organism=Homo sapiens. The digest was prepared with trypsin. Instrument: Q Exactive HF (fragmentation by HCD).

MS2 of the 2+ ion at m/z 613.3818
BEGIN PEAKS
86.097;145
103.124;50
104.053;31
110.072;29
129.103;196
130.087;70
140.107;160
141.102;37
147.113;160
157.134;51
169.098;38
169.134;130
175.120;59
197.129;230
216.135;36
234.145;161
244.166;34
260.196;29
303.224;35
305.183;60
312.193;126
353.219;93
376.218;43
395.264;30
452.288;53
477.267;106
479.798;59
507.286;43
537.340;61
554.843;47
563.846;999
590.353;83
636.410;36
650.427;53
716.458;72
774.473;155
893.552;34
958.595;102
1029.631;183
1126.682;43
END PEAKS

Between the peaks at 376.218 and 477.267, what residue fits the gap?
The interval measures 101.049 and matches threonine (T), residue mass 101.048.

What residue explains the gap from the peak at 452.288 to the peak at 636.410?
The spacing of 184.122 matches lysine (K) with propionylation, whose residue mass is 184.121.

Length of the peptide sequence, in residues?
The peptide has 11 residues.

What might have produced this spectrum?
VPAK(prop)K(prop)ITAASK
Probability: 90%

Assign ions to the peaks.
563.846 → y10 2+
197.129 → b2
129.103 → y1-H2O
1029.631 → y9
234.145 → y2
147.113 → y1
774.473 → y7
86.097 → L/I immonium
169.134 → a2
477.267 → y5
958.595 → y8
353.219 → int(PAK(prop))
590.353 → y6
130.087 → y1-NH3
537.340 → int(PAK(prop)K(prop))
305.183 → y3
479.798 → y8 2+
650.427 → int(PAK(prop)K(prop)I)
452.288 → b4
554.843 → y10-H2O 2+
376.218 → y4
1126.682 → y10
169.098 → int(PA)
141.102 → int(PA-CO)
636.410 → b5
216.135 → y2-H2O

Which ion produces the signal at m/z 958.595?
m/z 958.595 is y8: the last 8 residues (KKITAASK), charge 1+.